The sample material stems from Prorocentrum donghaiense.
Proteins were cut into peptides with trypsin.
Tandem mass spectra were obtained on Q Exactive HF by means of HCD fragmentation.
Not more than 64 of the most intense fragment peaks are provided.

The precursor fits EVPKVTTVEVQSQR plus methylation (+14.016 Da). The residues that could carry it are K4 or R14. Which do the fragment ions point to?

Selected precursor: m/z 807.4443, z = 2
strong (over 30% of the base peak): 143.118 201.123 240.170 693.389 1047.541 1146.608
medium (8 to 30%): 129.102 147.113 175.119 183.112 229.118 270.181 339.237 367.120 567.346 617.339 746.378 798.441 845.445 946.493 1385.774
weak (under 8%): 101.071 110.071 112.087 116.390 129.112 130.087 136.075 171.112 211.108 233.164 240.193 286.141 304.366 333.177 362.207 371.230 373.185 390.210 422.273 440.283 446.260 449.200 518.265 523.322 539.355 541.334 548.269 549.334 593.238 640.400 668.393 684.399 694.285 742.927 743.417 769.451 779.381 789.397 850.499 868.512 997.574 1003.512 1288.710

Ion(s) y1 at 175.119, y9 at 1047.541 and y10 at 1146.608: match for K4, no match for R14. K4 carries the modification: EVPK(me)VTTVEVQSQR.

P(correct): 90%
Assigned peaks: y1 +R 175.12, y3 +SQ 390.21, y4 +Q 518.27, y5 +V 617.34, y6 +E 746.38, y7 +V 845.45, y8 +T 946.49, y9 +T 1047.54, y10 +V 1146.61, y11 +K(me) 1288.71, y12 +P 1385.77, y12++ 693.39, y13++ +V 742.93, b2 +EV 229.12, b5 +PK(me)V 567.35, b6 +T 668.39, b7 +T 769.45, b8 +V 868.51, y3-NH3 373.19, b2-H2O 211.11, b5-H2O 549.33, b8-H2O 850.50, a2 201.12, a5 539.36, a6 640.40, prec-H2O++ 798.44, internal PK(me) 240.17, internal VPK(me) 339.24, internal PK(me)VT 440.28, internal PK(me)VTT 541.33, imm. Q 101.07, imm. R-NH3 112.09, imm. R 129.11